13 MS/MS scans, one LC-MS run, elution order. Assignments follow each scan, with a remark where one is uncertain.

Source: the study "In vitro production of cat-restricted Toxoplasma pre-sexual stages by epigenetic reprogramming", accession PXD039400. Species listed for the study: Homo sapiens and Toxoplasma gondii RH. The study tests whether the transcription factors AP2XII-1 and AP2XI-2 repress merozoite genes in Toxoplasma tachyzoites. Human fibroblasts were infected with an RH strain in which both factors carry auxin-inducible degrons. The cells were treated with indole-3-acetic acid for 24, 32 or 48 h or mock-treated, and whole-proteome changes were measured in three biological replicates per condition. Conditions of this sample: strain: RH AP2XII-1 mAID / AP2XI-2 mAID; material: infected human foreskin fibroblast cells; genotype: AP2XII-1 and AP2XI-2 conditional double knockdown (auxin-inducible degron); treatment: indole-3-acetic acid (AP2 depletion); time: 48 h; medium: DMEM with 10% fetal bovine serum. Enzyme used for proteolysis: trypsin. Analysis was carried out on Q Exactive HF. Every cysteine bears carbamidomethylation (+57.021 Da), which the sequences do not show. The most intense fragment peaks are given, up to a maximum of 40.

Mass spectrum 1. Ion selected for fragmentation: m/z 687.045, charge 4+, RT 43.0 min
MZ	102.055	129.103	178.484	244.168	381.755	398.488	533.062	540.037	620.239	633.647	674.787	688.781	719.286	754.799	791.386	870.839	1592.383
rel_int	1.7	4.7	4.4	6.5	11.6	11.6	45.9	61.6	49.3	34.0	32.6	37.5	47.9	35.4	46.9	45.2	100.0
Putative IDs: {"GCGHVQDM(+15.99)HSSPGAAEETSGTNVDTGK": "60%", "something unlisted": "40%"}
Ions assigned: 719.286 (b14++); 791.386 (y8); 754.799 (b15++); 129.103 (y1-H2O); 102.055 (immonium E)

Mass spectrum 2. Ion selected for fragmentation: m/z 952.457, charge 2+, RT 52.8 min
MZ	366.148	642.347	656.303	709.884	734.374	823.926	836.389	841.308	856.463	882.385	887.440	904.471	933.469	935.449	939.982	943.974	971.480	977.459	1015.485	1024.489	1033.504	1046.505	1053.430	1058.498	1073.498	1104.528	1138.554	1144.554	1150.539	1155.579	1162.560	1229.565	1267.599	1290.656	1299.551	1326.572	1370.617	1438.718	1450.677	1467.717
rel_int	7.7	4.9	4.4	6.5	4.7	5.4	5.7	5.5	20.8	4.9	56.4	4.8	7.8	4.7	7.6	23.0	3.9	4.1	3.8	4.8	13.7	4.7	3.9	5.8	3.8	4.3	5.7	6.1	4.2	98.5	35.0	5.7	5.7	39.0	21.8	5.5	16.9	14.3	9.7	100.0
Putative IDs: {"AM(+15.99)FAPSQPSDGQVQTPAR": "90%"}
Mods: oxidation on M2
Ions assigned: 1467.717 (y14); 1155.579 (y11); 856.463 (y8); 1450.677 (y14-NH3); 366.148 (b3); 1138.554 (y11-NH3); 971.480 (y9)

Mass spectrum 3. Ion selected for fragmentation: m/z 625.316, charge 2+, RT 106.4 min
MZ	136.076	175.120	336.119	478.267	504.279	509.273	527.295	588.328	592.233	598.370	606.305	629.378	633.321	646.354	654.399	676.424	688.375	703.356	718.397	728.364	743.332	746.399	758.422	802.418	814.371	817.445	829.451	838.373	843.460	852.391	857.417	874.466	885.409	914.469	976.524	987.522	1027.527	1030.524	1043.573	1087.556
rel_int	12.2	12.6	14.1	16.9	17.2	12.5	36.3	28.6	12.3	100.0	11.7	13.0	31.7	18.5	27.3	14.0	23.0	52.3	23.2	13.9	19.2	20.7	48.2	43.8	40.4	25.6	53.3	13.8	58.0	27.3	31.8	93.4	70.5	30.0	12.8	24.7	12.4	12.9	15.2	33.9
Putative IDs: {"SDAFAEALAQAR": "90%"}
Mods: none
Protein's organism: Toxoplasma gondii
Ions assigned: 829.451 (y8); 758.422 (y7); 629.378 (y6); 1030.524 (y10-NH3); 976.524 (y9); 175.120 (y1)

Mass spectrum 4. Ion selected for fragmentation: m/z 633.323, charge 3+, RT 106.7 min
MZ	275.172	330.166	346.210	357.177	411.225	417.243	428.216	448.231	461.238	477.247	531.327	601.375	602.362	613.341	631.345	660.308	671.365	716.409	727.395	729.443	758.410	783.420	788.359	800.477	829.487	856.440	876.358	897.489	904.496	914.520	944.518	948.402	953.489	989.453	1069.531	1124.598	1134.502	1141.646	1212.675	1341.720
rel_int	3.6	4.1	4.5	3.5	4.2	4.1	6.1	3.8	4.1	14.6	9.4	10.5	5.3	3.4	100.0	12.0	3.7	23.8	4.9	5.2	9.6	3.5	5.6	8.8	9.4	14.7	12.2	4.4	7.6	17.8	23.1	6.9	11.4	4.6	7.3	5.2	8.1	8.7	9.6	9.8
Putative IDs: {"LRPHFLSVCQPDWSR": "90%"}
Mods: only the fixed ones
Protein's organism: Toxoplasma gondii
Ions assigned: 660.308 (y5); 1134.502 (y9); 948.402 (y7); 417.243 (b7-H2O++); 448.231 (y3)
Likely also present: LTDLIEANLNAQGAAVKR, charge 3, m/z 633.02; its peaks: 330.166 (b3); 601.375 (y6); 729.443 (y7); 800.477 (y8); 914.520 (y9); 1141.646 (y11); 1212.675 (y12); 1341.720 (y13)

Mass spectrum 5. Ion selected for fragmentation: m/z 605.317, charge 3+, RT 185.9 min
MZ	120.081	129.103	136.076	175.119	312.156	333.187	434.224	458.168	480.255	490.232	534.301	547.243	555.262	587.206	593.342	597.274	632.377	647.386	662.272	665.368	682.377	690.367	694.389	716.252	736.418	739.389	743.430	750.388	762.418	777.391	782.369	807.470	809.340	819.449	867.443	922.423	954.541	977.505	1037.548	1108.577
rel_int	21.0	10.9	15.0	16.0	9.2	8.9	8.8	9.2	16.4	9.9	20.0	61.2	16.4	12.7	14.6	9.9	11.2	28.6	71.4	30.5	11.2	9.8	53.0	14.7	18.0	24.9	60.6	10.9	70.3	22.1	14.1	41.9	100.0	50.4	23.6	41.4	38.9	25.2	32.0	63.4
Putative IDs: {"EKPVDLPLLFDGGEER": "90%"}
Mods: none
Protein's organism: Toxoplasma gondii
Ions assigned: 809.340 (y7); 662.272 (y6); 547.243 (y5); 922.423 (y8); 120.081 (immonium F); 175.119 (y1); 682.377 (b6); 490.232 (y4); 312.156 (internal-PVD)

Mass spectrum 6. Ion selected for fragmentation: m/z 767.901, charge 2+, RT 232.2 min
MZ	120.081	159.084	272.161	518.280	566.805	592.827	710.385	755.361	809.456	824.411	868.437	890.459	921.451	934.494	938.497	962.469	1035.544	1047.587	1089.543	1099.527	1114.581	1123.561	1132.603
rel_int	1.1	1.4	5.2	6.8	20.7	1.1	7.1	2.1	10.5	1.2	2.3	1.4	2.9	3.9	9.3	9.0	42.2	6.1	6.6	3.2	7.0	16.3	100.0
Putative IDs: {"SALMPPEVSSLFTR": "90%"}
Mods: none
Protein's organism: Toxoplasma gondii
Ions assigned: 1132.603 (y10); 1035.544 (y9); 566.805 (y10++); 809.456 (y7); 938.497 (y8); 710.385 (y6); 518.280 (y9++); 272.161 (b3); 120.081 (immonium F)

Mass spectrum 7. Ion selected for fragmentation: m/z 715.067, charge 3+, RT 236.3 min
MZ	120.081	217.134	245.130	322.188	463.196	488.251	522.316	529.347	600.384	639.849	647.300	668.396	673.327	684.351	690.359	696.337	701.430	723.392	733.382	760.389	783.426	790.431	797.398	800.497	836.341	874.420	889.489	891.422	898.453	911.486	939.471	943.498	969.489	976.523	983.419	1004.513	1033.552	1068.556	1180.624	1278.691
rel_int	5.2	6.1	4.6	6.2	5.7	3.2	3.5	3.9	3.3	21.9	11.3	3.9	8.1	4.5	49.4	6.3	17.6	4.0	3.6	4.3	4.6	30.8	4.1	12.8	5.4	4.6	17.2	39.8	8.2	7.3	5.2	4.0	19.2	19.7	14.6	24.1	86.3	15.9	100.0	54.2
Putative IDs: {"LDQANLPIPLVADVHFQPR": "90%"}
Mods: none
Protein's organism: Toxoplasma gondii
Ions assigned: 1278.691 (y11); 790.431 (b15-NH3++); 639.849 (y11++); 976.523 (b18-NH3++); 969.489 (y8); 1068.556 (y9); 898.453 (y7); 120.081 (immonium F); 783.426 (y6); 684.351 (y5)

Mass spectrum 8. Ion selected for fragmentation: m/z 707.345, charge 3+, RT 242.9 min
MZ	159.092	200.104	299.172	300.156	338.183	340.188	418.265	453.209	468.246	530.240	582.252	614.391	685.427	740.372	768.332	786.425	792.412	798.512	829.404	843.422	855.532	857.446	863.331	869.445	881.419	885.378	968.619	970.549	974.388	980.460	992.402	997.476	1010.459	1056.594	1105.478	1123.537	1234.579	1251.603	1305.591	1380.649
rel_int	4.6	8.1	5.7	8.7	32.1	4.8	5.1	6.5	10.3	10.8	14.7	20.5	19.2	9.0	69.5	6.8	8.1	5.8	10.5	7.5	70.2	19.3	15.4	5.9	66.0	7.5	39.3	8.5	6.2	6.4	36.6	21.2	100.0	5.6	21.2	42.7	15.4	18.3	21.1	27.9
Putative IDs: {"AQVACPIEQIELWEDYR": "99%"}
Mods: only the fixed ones
Protein's organism: Toxoplasma gondii
Ions assigned: 1010.459 (y7); 768.332 (y5); 881.419 (y6); 1123.537 (y8); 338.183 (y2); 1380.649 (y10); 997.476 (b9); 1251.603 (y9); 1234.579 (y9-NH3); 582.252 (y4); 530.240 (b5); 468.246 (internal-PIEQ); 740.372 (b7); 200.104 (b2); 453.209 (y3); 980.460 (b9-NH3); 299.172 (b3); 340.188 (internal-PIE); 159.092 (immonium W)

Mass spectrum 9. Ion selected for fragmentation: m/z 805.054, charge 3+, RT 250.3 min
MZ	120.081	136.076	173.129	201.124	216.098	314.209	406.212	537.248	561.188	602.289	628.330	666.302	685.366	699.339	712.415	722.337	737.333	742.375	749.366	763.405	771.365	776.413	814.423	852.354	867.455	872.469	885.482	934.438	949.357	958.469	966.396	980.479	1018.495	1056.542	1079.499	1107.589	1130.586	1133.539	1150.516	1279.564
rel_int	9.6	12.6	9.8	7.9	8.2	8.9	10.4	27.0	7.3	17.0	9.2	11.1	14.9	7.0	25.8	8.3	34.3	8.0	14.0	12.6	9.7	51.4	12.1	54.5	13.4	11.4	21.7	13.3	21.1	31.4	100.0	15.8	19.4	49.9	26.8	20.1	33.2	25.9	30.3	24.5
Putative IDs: {"SGAYASLNKLEEALNDAEMCVK": "90%"}
Mods: only the fixed ones
Protein's organism: Toxoplasma gondii
Ions assigned: 966.396 (y8); 852.354 (y7); 737.333 (y6); 1150.516 (y10); 537.248 (y4); 1079.499 (y9); 1279.564 (y11); 949.357 (y8-NH3); 136.076 (immonium Y); 666.302 (y5); 406.212 (y3); 173.129 (internal-SL-CO); 216.098 (b3); 201.124 (internal-SL)

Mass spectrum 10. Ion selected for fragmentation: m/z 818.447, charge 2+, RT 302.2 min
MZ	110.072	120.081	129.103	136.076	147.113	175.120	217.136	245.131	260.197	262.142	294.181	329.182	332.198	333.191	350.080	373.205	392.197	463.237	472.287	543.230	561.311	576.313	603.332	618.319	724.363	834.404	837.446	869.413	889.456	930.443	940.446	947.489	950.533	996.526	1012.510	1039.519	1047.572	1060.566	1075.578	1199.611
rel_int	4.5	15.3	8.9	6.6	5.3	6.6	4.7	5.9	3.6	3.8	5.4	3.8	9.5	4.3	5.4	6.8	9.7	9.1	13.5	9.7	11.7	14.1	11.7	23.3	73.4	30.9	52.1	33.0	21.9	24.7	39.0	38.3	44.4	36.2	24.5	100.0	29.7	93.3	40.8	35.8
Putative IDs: {"MLFALLLTDESLNR": "99%"}
Mods: none
Protein's organism: Toxoplasma gondii
Ions assigned: 1060.566 (y9); 947.489 (y8); 834.404 (y7); 930.443 (y8-NH3); 618.319 (y5); 120.081 (immonium F); 576.313 (b5); 392.197 (b3); 332.198 (internal-LFA); 463.237 (b4); 175.120 (y1); 245.131 (b2); 217.136 (a2)

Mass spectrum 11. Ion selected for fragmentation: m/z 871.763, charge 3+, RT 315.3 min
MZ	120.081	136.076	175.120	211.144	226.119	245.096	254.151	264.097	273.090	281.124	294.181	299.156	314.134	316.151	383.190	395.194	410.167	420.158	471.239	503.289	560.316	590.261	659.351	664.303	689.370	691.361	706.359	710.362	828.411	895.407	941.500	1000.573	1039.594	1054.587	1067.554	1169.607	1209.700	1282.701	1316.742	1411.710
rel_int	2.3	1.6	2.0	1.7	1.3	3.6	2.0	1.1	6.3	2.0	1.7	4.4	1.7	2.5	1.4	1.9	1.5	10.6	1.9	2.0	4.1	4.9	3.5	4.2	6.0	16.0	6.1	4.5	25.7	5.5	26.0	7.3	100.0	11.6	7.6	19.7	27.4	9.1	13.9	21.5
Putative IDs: {"NPSEATVDMGSIELDILHMGATVGR": "90%"}
Mods: none
Ions assigned: 941.500 (y9); 828.411 (y8); 1411.710 (y13); 1169.607 (y11); 691.361 (y7); 1054.587 (y10); 1282.701 (y12); 706.359 (y13++); 560.316 (y6); 316.151 (internal-TVD); 175.120 (y1); 281.124 (b3-H2O); 503.289 (y5); 314.134 (internal-PSE); 410.167 (b4-H2O)

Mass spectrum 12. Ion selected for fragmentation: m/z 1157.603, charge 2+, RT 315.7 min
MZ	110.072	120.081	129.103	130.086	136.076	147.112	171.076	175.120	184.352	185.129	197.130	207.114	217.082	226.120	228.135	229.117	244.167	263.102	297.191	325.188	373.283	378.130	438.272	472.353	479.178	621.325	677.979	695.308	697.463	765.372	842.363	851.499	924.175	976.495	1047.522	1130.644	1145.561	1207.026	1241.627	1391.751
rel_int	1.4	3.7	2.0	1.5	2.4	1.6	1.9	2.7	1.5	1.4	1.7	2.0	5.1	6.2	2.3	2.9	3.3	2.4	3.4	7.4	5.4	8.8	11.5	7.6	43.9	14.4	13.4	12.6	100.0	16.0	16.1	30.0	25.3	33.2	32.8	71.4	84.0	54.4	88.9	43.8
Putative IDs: {"TDFDIAFLNFSSGTTPQVLLK": "90%"}
Mods: none
Ions assigned: 697.463 (y6); 1130.644 (y11); 479.178 (b4); 1391.751 (y13); 438.272 (internal-PQVL); 378.130 (internal-DFD); 472.353 (y4); 325.188 (internal-PQV); 373.283 (y3); 217.082 (b2); 120.081 (immonium F); 129.103 (y1-H2O); 147.112 (y1); 130.086 (y1-NH3)

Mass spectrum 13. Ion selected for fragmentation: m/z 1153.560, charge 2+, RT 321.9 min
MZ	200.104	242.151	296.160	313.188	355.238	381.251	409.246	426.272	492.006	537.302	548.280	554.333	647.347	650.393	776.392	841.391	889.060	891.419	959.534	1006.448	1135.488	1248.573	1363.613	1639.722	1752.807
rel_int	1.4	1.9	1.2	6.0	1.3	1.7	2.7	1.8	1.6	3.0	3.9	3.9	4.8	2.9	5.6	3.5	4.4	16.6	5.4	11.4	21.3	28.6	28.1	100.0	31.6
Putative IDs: {"QALLQIFEDIEDDEVGTSAGR": "99%"}
Mods: none
Protein's organism: Toxoplasma gondii
Ions assigned: 1639.722 (y15); 1752.807 (y16); 1248.573 (y12); 1363.613 (y13); 1135.488 (y11); 891.419 (y9); 1006.448 (y10); 313.188 (b3); 776.392 (y8); 647.347 (y7); 554.333 (b5); 548.280 (y6); 537.302 (b5-NH3); 650.393 (b6-NH3); 409.246 (b4-NH3); 242.151 (internal-LQ); 426.272 (b4); 200.104 (b2); 296.160 (b3-NH3)